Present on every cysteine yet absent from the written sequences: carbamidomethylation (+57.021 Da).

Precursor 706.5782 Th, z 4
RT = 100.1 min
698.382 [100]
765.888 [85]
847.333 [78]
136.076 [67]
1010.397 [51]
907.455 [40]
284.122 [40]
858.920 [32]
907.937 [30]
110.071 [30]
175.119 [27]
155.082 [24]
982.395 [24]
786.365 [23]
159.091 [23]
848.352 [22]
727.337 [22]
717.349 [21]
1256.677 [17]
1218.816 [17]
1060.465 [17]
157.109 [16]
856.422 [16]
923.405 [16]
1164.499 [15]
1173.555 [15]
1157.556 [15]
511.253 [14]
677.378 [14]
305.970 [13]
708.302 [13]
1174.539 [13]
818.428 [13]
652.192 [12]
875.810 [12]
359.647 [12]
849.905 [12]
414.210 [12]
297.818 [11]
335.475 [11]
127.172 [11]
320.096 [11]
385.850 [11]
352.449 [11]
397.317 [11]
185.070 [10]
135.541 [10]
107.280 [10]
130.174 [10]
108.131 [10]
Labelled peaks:
Imm-H: 110.071
Imm-Y: 136.076
int(PG): 155.082
int(PGE): 284.122
y4: 511.253
y12(2+): 717.349
y13(2+): 765.888
y7: 786.365
b7: 847.333
y15-18(2+): 849.905
y15(2+): 858.920
y16(2+): 907.455
y8: 923.405
b8: 1010.397
y9: 1060.465
y10: 1173.555
Hits: {"(+42.01)-AYFHNGDYPGEPFILHHSTSYNSK": "90%"}
Elemental formula: C130H175N33O39
Theoretical neutral mass: 2822.2725 Da
Matched intensity: 49%
From protein: Receptor-type tyrosine-protein phosphatase C (PTPRC, P08575)
Position in protein: 554-577

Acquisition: Sample species: Homo sapiens. Proteolysis was carried out with trypsin. Fragmentation: HCD.